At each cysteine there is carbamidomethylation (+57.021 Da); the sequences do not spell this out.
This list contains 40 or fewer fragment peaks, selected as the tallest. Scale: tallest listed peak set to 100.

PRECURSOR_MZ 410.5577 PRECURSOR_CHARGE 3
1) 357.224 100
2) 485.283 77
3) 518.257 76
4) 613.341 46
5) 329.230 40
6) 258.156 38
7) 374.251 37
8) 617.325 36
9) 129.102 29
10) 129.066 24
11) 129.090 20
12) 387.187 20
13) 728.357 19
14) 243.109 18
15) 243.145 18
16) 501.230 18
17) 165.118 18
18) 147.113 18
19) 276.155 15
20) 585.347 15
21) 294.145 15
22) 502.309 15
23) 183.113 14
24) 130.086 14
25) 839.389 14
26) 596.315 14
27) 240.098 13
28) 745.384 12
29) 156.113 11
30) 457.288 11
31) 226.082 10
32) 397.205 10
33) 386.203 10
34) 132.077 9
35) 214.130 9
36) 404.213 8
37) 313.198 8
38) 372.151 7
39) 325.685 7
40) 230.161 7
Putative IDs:
1. RTVQQVNQEK, almost certain
Calculated monoisotopic mass: 1228.6524 Da
Precursor error: -0.9 ppm
Bonds covered: 8 of 9
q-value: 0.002
Organism: Homo sapiens
Cleavage: one end was not made by the enzyme
Residues the ladder does not order: R1-T2
Labelled peaks:
129.10,y1-18
130.09,y1-17
147.11,y1
230.16,a2
243.11,internal NQ
243.15,b4^2
258.16,b2
276.16,y2
329.23,a3
357.22,b3
372.15,internal NQE
386.20,y3-18
387.19,y3-17
404.21,y3
457.29,a4
485.28,b4
501.23,y4-17
518.26,y4
585.35,a5
596.32,b5-17
613.34,b5
617.33,y5
728.36,y6-17
745.38,y6

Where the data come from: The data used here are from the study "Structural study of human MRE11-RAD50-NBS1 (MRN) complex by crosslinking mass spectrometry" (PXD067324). Taxonomy: Homo sapiens. Sample conditions: material: purified recombinant MRN complex with ATM and DNA; strain: Expi293F (expression host); treatment: BS3 crosslinking with 80 bp dsDNA, ATP and ATM; extract: in-gel trypsin digest. The proteins were cleaved with trypsin. Analysis was carried out on Orbitrap Exploris 480. Fragments with a clear isotope pattern were recalculated as singly charged ions.